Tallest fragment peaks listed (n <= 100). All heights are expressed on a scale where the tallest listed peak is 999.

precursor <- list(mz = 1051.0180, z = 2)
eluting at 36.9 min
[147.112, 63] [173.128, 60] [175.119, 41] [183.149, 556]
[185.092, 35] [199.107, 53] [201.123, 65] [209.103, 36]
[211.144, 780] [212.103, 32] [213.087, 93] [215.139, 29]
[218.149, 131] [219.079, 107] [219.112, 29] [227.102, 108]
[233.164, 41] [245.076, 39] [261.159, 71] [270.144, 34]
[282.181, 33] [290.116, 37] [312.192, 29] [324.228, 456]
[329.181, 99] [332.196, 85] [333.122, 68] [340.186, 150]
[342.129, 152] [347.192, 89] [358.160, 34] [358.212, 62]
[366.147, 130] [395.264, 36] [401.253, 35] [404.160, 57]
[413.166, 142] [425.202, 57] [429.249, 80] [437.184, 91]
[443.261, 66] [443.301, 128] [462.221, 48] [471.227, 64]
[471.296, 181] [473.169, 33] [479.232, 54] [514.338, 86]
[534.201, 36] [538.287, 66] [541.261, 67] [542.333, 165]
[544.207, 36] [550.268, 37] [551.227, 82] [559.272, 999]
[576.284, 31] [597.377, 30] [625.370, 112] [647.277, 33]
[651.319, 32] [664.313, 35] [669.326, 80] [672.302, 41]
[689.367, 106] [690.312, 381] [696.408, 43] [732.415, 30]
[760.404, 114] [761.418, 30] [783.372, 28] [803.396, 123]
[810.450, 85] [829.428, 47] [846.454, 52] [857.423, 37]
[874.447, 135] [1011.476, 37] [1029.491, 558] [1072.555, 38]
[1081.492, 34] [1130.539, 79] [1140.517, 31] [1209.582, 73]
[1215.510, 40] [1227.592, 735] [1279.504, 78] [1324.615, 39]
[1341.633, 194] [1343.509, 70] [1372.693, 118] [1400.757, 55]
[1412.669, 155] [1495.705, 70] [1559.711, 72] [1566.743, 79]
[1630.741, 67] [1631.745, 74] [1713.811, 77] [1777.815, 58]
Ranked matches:
#1 PIIFAM[Oxidation]ANPTPEIMPDEAK (99%)
PTMs: oxidation on M6
Chemical formula: C94H149N21O29S2
Calculated mass: 2100.0272 Da
Explained intensity: 87%
Bonds covered: 16 of 18
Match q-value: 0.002
Source protein: Malic protein NAD-binding protein (Cthe_0344, A3DCA3)
Residues: 278-296
Organism: Acetivibrio thermocellus
Precursor neutral mass: 2100.021 Da
Peak annotations:
m/z 559.272: y5
m/z 211.144: b2
m/z 1227.592: y11
m/z 1029.491: y9
m/z 183.149: a2
m/z 324.228: b3
m/z 690.312: y6
m/z 1341.633: y12
m/z 471.296: b4
m/z 542.333: b5
m/z 1412.669: y13
m/z 342.129: internal PDE
m/z 340.186: internal PEI
m/z 413.166: internal PDEA
m/z 874.447: b8
m/z 218.149: y2
m/z 366.147: internal FAM[Oxidation]
m/z 443.301: a4
m/z 803.396: y7
m/z 760.404: b7
m/z 625.370: b6-CH4SO
m/z 227.102: internal PE
m/z 219.079: internal AM[Oxidation]
m/z 689.367: b6
m/z 329.181: y3-H2O
m/z 213.087: internal PD
m/z 437.184: internal FAM[Oxidation]A
m/z 347.192: y3
m/z 514.338: a5
m/z 810.450: b8-CH4SO
m/z 332.196: internal IFA
m/z 669.326: internal PTPEIM
m/z 1130.539: y10
m/z 1566.743: y15-CH4SO
m/z 1713.811: y16-CH4SO
m/z 1631.745: y15 isotope
m/z 1209.582: y11-H2O
m/z 1559.711: y14
m/z 261.159: internal IF
m/z 1495.705: y14-CH4SO
m/z 333.122: internal M[Oxidation]AN
m/z 541.261: y5-H2O
m/z 1630.741: y15
m/z 538.287: internal PTPEI
m/z 201.123: y2-NH3
m/z 471.227: internal PEIM
m/z 147.112: y1
m/z 1777.815: y16
m/z 404.160: internal AM[Oxidation]AN
m/z 425.202: internal PTPE
m/z 479.232: internal IFAM[Oxidation]
m/z 199.107: internal PT
m/z 846.454: a8
m/z 462.221: y4
m/z 696.408: b7-CH4SO
m/z 672.302: y6-H2O
m/z 233.164: internal IF-CO
m/z 245.076: internal DE
m/z 1324.615: y12-NH3
m/z 1072.555: b10
m/z 857.423: b8-NH3
m/z 1011.476: y9-H2O
m/z 290.116: internal AM[Oxidation]A
m/z 185.092: internal PD-CO
m/z 473.169: internal MPDE
m/z 212.103: internal NP
m/z 732.415: a7
m/z 219.112: internal FA

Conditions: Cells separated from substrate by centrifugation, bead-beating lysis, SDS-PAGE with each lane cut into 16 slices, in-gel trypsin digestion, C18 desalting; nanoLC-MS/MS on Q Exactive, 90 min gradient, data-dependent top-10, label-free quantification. Sample conditions: organism: SEM1b microbial consortium (Ruminiclostridium thermocellum, Coprothermobacter proteolyticus, Methanothermobacter thermautotrophicus and others); material: cells from culture; medium: spruce cellulose medium; time: 13 h. The proteins underwent trypsin digestion. For these measurements the instrument was Q Exactive and fragmentation was done by HCD.